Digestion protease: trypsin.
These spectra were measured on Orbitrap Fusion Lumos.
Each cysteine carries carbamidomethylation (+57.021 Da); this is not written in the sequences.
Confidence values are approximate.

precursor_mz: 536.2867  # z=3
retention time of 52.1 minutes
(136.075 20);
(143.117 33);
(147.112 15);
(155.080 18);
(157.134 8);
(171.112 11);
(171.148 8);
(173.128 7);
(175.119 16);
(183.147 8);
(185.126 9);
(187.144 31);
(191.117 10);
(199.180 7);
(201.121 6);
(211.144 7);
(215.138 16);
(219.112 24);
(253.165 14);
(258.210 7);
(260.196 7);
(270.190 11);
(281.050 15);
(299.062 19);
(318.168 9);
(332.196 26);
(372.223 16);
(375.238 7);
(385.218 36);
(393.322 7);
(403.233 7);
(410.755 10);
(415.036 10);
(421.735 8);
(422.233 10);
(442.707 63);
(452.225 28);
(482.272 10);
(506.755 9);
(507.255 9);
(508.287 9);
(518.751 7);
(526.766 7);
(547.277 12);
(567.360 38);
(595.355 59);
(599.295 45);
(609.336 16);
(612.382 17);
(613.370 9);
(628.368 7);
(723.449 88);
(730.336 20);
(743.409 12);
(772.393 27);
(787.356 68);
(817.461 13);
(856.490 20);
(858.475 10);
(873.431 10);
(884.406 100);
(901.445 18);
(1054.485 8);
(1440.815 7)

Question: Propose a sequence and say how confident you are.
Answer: LRDPIKPGMFGYGR (confidence 0.99)

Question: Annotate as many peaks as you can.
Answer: 136.075 (immonium Y) | 155.080 (internal-PG) | 175.119 (y1+) | 183.147 (internal-PI-CO) | 211.144 (internal-PI) | 253.165 (b2-NH3+) | 270.190 (b2+) | 385.218 (b3+) | 410.755 (b7++) | 442.707 (y8++) | 452.225 (y4+) | 482.272 (b4+) | 506.755 (y9++) | 507.255 (y9++ isotope) | 567.360 (a5+) | 595.355 (b5+) | 599.295 (y5+) | 723.449 (b6+) | 730.336 (y6+) | 787.356 (y7+) | 884.406 (y8+)

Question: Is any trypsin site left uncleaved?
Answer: 1, on the C-terminal side of R2.

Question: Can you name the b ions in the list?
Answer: b2, b3, b4, b5, b6 and b7.

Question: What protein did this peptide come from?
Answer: ADAMTS-like protein 4 (ADAMTSL4, Q6UY14), residues 148 to 161.